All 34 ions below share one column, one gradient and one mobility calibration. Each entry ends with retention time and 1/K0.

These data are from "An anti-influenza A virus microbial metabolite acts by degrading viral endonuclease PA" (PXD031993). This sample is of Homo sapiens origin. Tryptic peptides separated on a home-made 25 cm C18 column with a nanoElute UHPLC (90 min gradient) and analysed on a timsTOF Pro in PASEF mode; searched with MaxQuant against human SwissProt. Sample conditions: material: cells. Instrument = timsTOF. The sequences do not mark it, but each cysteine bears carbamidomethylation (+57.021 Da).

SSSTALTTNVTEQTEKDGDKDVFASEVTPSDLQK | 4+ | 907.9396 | 48.2 min | 1.109
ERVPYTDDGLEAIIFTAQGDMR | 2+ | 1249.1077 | 79.8 min | 1.336
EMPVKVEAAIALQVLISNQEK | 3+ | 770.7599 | 82.7 min | 0.931
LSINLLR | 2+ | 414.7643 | 41.4 min | 0.783
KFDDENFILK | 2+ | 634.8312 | 43.9 min | 0.967
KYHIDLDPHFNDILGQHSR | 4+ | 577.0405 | 49.4 min | 0.882
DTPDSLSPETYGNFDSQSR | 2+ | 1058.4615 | 46.1 min | 1.172
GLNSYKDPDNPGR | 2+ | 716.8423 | 11.6 min | 1.005
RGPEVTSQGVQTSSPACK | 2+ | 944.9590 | 12.8 min | 1.144
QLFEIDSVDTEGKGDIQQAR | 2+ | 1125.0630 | 48.3 min | 1.259
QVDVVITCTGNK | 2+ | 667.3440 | 28.6 min | 0.965
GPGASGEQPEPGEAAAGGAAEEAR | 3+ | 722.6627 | 19.7 min | 1.013
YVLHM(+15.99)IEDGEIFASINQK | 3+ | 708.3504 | 61.9 min | 0.967
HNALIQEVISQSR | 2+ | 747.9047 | 43.4 min | 1.024
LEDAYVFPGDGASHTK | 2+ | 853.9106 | 35.3 min | 1.085
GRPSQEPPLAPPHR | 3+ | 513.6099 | 14.3 min | 0.812
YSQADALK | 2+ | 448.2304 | 12.3 min | 0.828
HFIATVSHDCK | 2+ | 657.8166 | 10.1 min | 0.992
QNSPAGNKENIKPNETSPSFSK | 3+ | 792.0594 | 15.2 min | 0.942
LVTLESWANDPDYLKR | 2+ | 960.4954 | 59.4 min | 1.197
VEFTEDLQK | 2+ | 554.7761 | 31.6 min | 0.889
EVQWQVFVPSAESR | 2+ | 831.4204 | 66.4 min | 1.069
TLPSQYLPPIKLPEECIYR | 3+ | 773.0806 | 72.8 min | 0.925
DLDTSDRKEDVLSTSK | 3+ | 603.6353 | 17.6 min | 0.855
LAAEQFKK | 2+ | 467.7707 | 10.4 min | 0.829
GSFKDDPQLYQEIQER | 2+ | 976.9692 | 40.4 min | 1.150
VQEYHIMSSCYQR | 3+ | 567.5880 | 26.1 min | 0.835
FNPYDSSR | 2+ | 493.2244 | 16.9 min | 0.867
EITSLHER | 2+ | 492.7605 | 9.7 min | 0.860
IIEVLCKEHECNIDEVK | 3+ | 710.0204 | 34.2 min | 0.942
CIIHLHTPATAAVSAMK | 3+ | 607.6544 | 39.4 min | 0.882
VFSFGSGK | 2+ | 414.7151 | 30.6 min | 0.772
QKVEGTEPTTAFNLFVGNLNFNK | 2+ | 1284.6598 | 79.1 min | 1.351
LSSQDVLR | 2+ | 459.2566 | 23.2 min | 0.824